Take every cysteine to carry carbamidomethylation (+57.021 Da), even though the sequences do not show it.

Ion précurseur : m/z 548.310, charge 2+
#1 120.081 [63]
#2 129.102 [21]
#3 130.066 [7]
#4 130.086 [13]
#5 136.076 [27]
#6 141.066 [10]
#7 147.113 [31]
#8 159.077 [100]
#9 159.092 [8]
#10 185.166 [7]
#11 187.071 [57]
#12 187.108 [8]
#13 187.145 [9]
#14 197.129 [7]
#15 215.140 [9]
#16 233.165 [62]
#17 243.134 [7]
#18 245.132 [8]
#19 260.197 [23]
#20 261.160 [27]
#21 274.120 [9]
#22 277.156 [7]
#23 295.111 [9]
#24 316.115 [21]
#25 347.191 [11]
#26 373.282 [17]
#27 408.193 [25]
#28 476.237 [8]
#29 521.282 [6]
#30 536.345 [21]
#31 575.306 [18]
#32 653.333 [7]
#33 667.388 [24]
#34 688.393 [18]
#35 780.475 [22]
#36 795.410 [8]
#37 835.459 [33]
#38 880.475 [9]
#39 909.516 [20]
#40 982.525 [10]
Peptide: LFFLVEAEK
Probability: 0.99
Calculated mass: 1094.6012 Da | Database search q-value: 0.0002
Fragment matches: 120.081 imm. F, 129.102 y1-H2O+, 130.086 y1-NH3+, 147.113 y1+, 233.165 a2+, 261.160 b2+, 347.191 y3+, 476.237 y4+, 575.306 y5+, 688.393 y6+, 835.459 y7+, 982.525 y8+
Likely co-fragmented peptide: DAELMYLLK, charge 2, m/z 548.29; its peaks: 187.071 b2+, 260.197 y2+, 316.115 b3+, 373.282 y3+, 536.345 y4+, 667.388 y5+, 780.475 y6+, 909.516 y7+

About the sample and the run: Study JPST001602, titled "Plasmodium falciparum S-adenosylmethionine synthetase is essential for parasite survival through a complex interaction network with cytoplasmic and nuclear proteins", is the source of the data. Sample details: organism: Plasmodium falciparum; strain: NF54; extract: streptavidin pull-down of biotinylated proteins; method: nanoLC-MS/MS Orbitrap Exploris 480 DDA positive mode. The digest was prepared with trypsin. Peptides were fragmented with HCD.